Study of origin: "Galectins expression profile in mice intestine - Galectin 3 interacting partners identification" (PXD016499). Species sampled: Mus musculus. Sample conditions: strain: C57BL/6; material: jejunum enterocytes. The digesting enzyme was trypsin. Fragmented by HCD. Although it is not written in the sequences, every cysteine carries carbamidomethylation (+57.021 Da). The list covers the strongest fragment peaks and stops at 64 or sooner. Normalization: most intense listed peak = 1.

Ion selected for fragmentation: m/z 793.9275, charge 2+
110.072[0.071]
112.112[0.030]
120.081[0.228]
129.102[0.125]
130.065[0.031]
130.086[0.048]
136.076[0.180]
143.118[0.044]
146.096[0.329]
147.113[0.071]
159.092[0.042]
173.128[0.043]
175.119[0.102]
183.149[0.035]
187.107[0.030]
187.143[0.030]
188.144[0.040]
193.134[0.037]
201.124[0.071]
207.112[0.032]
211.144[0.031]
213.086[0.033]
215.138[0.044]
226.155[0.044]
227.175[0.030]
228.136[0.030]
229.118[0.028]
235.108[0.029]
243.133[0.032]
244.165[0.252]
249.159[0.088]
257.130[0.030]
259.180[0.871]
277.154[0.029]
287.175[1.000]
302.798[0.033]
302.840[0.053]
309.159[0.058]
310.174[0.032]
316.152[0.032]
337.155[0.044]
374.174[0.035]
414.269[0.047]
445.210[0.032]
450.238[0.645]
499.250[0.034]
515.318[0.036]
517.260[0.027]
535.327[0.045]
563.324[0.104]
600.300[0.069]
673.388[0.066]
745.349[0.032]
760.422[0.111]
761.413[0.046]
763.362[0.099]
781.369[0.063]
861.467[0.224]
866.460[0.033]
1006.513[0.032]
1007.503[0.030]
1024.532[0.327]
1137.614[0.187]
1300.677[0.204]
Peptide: (+26)-LFYIYTSGTTGLPK
Match probability: 85%
Other candidates: another sequence or form [15%]
Mass error: +0.8 ppm; Bonds covered: 10 of 13; Precursor neutral mass: 1585.840 Da; Residues whose order the peaks leave open: L1-F2, G8-T9, G11-L12
Ion assignments: 147.113 is y1, 244.165 is y2, 414.269 is y4, 515.318 is y5, 673.388 is y7, 760.422 is y8, 861.467 is y9, 1024.532 is y10, 1137.614 is y11, 1300.677 is y12, 287.175 is b2, 450.238 is b3, 563.324 is b4, 129.102 is y1-H2O, 130.086 is y1-NH3, 226.155 is y2-H2O, 1006.513 is y10-H2O, 1007.503 is y10-NH3, 112.112 is a1, 259.180 is a2, 535.327 is a4, 183.149 is LP-CO internal, 211.144 is LP internal, 249.159 is YI-CO internal, 277.154 is YI internal, 120.081 is immonium F, 136.076 is immonium Y